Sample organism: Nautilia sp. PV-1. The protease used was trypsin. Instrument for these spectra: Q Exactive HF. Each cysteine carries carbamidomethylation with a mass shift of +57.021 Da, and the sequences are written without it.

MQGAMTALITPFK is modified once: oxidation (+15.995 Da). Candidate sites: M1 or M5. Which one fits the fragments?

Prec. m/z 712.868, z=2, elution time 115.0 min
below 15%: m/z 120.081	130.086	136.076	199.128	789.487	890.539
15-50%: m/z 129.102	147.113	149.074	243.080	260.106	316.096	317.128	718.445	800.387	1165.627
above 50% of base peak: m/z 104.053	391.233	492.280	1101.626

Modification at M5 explains b2+ at 260.106, b3+ at 317.128 and y11+ at 1165.627; modification at M1 does not. It sits on M5: MQGAM[Oxidation]TALITPFK.

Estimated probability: 0.99
Peaks accounted for:
104.053	immonium M
120.081	immonium F
129.102	y1-H2O+
130.086	y1-NH3+
147.113	y1+
243.080	b2-NH3+
260.106	b2+
317.128	b3+
391.233	y3+
492.280	y4+
718.445	y6+
789.487	y7+
890.539	y8+
1101.626	y11-CH4SO+
1165.627	y11+